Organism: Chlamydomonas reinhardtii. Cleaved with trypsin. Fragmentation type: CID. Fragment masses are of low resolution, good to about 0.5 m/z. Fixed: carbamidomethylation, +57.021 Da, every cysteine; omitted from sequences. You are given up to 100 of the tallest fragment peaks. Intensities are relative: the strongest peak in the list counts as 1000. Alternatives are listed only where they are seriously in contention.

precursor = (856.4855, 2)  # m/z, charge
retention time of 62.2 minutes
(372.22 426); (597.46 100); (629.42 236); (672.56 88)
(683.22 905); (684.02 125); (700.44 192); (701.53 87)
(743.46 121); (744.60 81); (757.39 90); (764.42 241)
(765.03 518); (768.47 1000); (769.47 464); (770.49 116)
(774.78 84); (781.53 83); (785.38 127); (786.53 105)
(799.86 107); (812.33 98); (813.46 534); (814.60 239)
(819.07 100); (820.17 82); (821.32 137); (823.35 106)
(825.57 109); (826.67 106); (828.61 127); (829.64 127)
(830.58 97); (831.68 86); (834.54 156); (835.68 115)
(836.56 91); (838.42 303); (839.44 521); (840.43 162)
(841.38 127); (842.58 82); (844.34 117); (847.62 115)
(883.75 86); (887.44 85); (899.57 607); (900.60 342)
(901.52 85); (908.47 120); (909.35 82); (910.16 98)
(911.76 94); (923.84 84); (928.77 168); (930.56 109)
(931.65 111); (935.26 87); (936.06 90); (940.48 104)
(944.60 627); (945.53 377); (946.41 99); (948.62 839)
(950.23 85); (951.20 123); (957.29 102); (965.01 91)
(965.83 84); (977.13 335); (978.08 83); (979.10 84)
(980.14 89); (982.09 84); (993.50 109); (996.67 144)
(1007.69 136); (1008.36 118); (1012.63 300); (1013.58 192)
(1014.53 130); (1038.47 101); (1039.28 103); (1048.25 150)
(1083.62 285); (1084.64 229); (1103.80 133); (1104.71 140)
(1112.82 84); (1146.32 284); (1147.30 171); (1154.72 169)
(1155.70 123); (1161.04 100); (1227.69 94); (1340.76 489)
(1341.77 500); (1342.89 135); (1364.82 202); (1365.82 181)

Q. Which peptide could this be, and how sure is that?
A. ALYPLAALMPWLPAGK (99%)

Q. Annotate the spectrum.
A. 372.22 y4, 629.42 b6, 683.22 y13^2, 700.44 b7, 701.53 b7 M+1, 764.42 y14^2, 768.47 y7, 769.47 y7 M+1, 813.46 b8, 814.60 b8 M+1, 847.62 p-18^2, 899.57 y8, 900.60 y8 M+1, 944.60 b9, 945.53 b9 M+1, 1012.63 y9, 1013.58 y9 M+1, 1083.62 y10, 1084.64 y10 M+1, 1154.72 y11, 1155.70 y11 M+1, 1227.69 b11, 1340.76 b12, 1341.77 b12 M+1, 1364.82 y13, 1365.82 y13 M+1

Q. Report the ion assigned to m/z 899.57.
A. m/z 899.57: y8, the last 8 residues (MPWLPAGK), charge 1+.

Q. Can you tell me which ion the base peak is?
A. m/z 768.47 is identified as y7, representing the last 7 residues (PWLPAGK), charge 1+.

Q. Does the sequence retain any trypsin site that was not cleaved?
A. No site was missed.